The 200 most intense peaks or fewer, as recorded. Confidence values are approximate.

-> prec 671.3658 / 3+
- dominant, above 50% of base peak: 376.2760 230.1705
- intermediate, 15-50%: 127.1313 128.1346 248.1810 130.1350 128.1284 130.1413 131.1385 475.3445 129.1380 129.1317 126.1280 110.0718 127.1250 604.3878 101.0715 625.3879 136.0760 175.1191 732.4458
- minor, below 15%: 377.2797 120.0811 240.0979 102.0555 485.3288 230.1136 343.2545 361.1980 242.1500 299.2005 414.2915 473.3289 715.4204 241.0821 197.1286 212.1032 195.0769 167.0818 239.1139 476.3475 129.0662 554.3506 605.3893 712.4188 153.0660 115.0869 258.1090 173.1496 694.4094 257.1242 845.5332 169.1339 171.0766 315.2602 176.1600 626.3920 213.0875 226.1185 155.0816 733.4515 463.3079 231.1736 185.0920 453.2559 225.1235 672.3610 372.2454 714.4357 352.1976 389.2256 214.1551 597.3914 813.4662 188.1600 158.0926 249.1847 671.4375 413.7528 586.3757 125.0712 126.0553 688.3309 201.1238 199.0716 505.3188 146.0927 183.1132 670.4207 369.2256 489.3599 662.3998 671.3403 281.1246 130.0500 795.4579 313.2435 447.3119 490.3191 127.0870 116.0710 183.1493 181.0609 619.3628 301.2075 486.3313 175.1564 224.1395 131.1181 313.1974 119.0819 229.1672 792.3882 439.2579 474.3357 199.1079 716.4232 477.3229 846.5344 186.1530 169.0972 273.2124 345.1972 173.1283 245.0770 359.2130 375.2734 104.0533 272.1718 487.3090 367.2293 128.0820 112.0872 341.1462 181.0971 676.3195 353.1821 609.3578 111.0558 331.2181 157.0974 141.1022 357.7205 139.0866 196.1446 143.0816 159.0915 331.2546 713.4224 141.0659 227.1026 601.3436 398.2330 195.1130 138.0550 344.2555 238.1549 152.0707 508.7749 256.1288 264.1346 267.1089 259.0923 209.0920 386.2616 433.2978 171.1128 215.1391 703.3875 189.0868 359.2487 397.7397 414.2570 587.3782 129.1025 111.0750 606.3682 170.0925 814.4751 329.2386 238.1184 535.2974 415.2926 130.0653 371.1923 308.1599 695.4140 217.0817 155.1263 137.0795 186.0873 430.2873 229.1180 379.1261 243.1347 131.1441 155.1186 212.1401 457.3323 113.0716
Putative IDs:
1. [+229.1629]-LAAS[+79.9663]ASTQQLQEVK[+229.1629], 0.95
Mods: a TMT 6/10/11-plex tag on the N-terminus, phosphorylation on S4 and a TMT 6/10/11-plex tag on K14
Elemental formula: C78[13C]8H149N20[15N]2O30P
Monoisotopic mass: 2011.0757 Da
Precursor error: -0.0 ppm
Share of listed intensity explained: 56%
Bonds covered: 8 of 13
Protein match: Kinesin-like protein KIF20A (KIF20A, O95235)
Location: 680-693
Taxon: Homo sapiens
Neutral mass: 2011.076 Da
Order not fixed by the main ion series: S4-Q9
Interpreted peaks: 376.2760 = y1, 475.3445 = y2, 604.3878 = y3, 732.4458 = y4, 845.5332 = y5, 343.2545 = b1, 414.2915 = b2, 485.3288 = b3, 359.2487 = y1-17, 586.3757 = y3-18, 714.4357 = y4-18, 715.4204 = y4-17, 357.7205 = y4-18^2, 554.3506 = b4-98, 625.3879 = b5-98, 712.4188 = b6-98, 792.3882 = b6-18, 813.4662 = b7-98, 315.2602 = a1, 457.3323 = a3, 353.1821 = int(LQE-18), 371.1923 = int(LQE), 101.0715 = imm(Q), 102.0555 = imm(E), 230.1705 = tag ion, 126.1280 = tag reporter, 127.1250 = tag reporter, 127.1313 = tag reporter, 128.1284 = tag reporter, 128.1346 = tag reporter, 129.1317 = tag reporter, 129.1380 = tag reporter, 130.1350 = tag reporter, 130.1413 = tag reporter, 131.1385 = tag reporter, 131.1441 = tag reporter, 231.1736 = tag ion 13C, 344.2555 = b1 13C, 377.2797 = y1 13C, 415.2926 = b2 13C, 476.3475 = y2 13C, 486.3313 = b3 13C, 587.3782 = y3-18 13C, 605.3893 = y3 13C, 626.3920 = b5-98 13C, 713.4224 = b6-98 13C, 716.4232 = y4-17 13C, 733.4515 = y4 13C, 814.4751 = b7-98 13C, 846.5344 = y5 13C

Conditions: The sample material stems from Homo sapiens. MS used: Q Exactive.